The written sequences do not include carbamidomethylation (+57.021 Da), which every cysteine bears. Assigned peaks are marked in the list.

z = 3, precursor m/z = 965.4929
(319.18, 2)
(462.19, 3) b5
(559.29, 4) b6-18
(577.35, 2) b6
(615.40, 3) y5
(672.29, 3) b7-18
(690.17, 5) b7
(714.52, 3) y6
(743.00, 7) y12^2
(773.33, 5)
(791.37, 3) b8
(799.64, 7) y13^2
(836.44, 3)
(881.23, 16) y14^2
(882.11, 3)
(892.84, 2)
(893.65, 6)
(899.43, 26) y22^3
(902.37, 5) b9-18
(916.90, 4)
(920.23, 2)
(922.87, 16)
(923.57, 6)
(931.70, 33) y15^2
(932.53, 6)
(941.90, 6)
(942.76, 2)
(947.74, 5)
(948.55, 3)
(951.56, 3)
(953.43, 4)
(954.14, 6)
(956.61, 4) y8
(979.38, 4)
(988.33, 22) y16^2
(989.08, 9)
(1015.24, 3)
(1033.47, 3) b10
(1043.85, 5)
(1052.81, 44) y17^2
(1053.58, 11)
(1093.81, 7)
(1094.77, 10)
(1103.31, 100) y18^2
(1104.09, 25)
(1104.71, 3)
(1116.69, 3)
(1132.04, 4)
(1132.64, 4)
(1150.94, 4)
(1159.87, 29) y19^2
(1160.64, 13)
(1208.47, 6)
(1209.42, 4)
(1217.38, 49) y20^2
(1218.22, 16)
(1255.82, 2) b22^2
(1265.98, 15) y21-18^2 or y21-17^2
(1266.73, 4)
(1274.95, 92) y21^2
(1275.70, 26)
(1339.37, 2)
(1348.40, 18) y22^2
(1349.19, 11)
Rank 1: AGAFDDLTELTYLYLDHNKVTELPR (confidence 99%)
PTMs: none; Molecular formula: C131H200N32O42; Matched intensity: 66%; Source protein: Chondroadherin (CHAD, O15335)

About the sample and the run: In terms of species, the sample is from Homo sapiens. Sample details: clinical group: herniated disc. For digestion, trypsin was used. Instrument: LTQ Orbitrap Velos (fragmentation by CID). Expect fragment mass errors of up to 0.5 m/z.